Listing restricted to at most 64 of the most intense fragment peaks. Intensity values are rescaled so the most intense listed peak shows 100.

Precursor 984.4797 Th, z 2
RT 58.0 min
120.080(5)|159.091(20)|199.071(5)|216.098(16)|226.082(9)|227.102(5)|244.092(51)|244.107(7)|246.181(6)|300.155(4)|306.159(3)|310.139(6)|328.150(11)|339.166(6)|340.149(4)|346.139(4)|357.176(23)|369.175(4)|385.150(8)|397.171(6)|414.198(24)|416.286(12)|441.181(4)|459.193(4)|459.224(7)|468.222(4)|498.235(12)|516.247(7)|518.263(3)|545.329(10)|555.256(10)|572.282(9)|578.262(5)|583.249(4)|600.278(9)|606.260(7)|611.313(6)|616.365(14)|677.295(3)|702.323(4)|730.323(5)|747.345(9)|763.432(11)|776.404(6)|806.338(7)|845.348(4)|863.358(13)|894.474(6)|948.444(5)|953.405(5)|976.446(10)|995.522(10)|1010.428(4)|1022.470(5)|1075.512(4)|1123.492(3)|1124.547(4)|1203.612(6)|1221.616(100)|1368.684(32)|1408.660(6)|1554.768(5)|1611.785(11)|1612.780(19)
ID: NELGWFPETMFAEGIVK - confident
Formula: C92H134N20O26S
Calculated mass: 1966.9499 Da
Intensity explained: 76%
Bond coverage: 12 of 16
Residues the ladder does not order: N1-E2, P7-E8, G14-I15, V16-K17
Fragment assignments: 120.080 = imm. F, 159.091 = imm. W, 216.098 = a2, 226.082 = b2-H2O, 227.102 = PE internal, 244.092 = b2, 244.107 = GW internal, 246.181 = y2, 300.155 = ELG internal, 310.139 = PET-H2O internal, 328.150 = PET internal, 339.166 = b3-H2O, 340.149 = b3-NH3, 357.176 = b3, 397.171 = b4-NH3, 414.198 = b4, 416.286 = y4, 459.193 = PETM internal, 545.329 = y5, 572.282 = a5, 583.249 = b5-NH3, 600.278 = b5, 606.260 = PETMF internal, 611.313 = y11^2+, 616.365 = y6, 677.295 = PETMFA internal, 730.323 = b6-NH3, 747.345 = b6, 763.432 = y7, 894.474 = y8, 995.522 = y9, 1203.612 = y11-H2O, 1221.616 = y11, 1368.684 = y12, 1554.768 = y13, 1611.785 = y14, 1612.780 = y14 13C

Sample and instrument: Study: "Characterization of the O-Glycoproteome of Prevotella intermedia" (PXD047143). Organism: Prevotella intermedia ATCC 25611 = DSM 20706. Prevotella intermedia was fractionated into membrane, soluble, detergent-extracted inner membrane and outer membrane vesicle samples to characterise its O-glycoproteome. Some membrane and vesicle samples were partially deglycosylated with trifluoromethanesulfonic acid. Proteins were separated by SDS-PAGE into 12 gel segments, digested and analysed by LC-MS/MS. Recorded for this sample: strain: ATCC 25611. The proteins underwent trypsin digestion. MS/MS acquired on Orbitrap Fusion Lumos.